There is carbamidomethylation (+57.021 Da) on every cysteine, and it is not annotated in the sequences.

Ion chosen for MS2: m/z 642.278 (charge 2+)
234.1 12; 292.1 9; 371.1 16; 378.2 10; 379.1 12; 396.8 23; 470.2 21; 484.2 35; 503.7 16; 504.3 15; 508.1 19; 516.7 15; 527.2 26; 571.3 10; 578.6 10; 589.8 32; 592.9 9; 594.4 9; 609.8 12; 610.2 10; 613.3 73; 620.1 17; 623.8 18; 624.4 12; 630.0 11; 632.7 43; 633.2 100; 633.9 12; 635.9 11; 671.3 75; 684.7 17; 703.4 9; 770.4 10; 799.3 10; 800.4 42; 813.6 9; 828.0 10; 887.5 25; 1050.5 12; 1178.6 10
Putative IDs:
1. LEQGGWESYQS 99%
Modified residues: none | Chemical formula: C56H78N14O21 | Calculated mass: 1282.5466 Da | Backbone bonds with an ion: 7 of 10 | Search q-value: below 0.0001 | Species: Prymnesium parvum | Precursor neutral mass: 1282.541 Da
Peaks accounted for:
| m/z | ion |
|---|---|
| 234.1 | y2 |
| 371.1 | b3 |
| 379.1 | y3-H2O |
| 484.2 | y4 |
| 613.3 | y5 |
| 633.2 | precursor-H2O(2+) |
| 671.3 | b6 |
| 799.3 | y6 |
| 800.4 | b7 |
| 887.5 | b8 |
| 1050.5 | b9 |
| 1178.6 | b10 |

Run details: Derived from Prymnesium parvum. Experimental condition: strain: 12B1; material: lyophilized cell pellet; extract: tryptic peptides (urea/SDS lysate). Proteolytic enzyme: trypsin. Instrument = Orbitrap Fusion; fragmentation = CID. Fragments were measured at unit resolution, so match them within 0.5 m/z.